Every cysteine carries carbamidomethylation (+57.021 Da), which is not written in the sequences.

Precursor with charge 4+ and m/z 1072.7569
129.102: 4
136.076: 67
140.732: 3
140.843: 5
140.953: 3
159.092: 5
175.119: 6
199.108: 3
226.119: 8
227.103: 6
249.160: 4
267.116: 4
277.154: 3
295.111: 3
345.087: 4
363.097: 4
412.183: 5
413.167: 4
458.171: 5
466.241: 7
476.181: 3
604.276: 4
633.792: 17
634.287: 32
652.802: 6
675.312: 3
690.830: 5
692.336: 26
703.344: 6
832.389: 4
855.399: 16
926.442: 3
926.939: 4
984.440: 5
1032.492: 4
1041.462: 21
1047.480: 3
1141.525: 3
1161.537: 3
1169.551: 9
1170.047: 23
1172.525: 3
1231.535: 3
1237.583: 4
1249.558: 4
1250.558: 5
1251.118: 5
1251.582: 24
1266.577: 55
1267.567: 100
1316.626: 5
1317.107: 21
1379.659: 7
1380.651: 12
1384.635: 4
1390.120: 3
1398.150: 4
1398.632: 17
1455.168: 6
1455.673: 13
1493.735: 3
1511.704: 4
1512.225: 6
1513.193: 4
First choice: CN[Deamidated]SIKVEGGTWAVYERPN[Deamidated]FAGYMYILPQGEYPEYQR (0.98)
Modified residues: deamidation on N2 and deamidation on N18
Elemental formula: C195H279N47O59S2
Theoretical neutral mass: 4286.9718 Da
Error: +6.2 ppm
Matched intensity: 67%
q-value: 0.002
Protein match: Gamma-crystallin S (CRYGS, P22914)
Protein's organism: Homo sapiens
Order not shown by the fragments: C1-S3, G8-T10, W11-A12, V13-R16, P17-A20, P27-Q28, P32-E33, Y34-Q35
Explained peaks: 136.076 [immonium Y]; 1266.577 [y10]; 692.336 [y5]; 1251.582 [b22²⁺]; 1170.047 [b21²⁺]; 1317.107 [b23²⁺]; 1041.462 [y8]; 633.792 [y10²⁺]; 1398.632 [b24²⁺]; 855.399 [y6]; 1455.673 [b25²⁺ isotope]; 226.119 [int. PQ]; 1379.659 [y11]; 466.241 [y3]; 227.103 [int. PE]; 175.119 [y1]; 703.344 [b6]; 1455.168 [b25²⁺]; 652.802 [b12²⁺]; 159.092 [immonium W]; 984.440 [y7]; 1250.558 [y10-NH3 isotope]; 412.183 [int. PQGE]; 458.171 [b4-H2O]; 926.939 [b16²⁺ isotope]; 363.097 [b3]; 249.160 [int. YI-CO]; 1249.558 [y10-NH3]; 267.116 [int. YM-CO]; 604.276 [b5]; 345.087 [b3-H2O]; 1511.704 [b26²⁺]; 832.389 [b7]; 1390.120 [b24-NH3²⁺]; 926.442 [b16²⁺]; 295.111 [int. YM]; 199.108 [int. PE-CO]; 675.312 [y5-NH3]; 476.181 [b4]; 1047.480 [b10]; 1161.537 [b21-NH3²⁺]; 1141.525 [b20²⁺]; 277.154 [int. YI]

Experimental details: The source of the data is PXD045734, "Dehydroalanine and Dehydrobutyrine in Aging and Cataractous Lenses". The sample under study is from Homo sapiens. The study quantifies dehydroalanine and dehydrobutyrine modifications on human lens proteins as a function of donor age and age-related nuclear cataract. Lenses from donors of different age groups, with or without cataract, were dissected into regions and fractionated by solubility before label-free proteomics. Conditions of this sample: material: lens fiber cells; extract: urea-insoluble fraction; lens region: inner nucleus. The protein sample was treated with trypsin for digestion. Instrument: Q Exactive; fragmentation: HCD.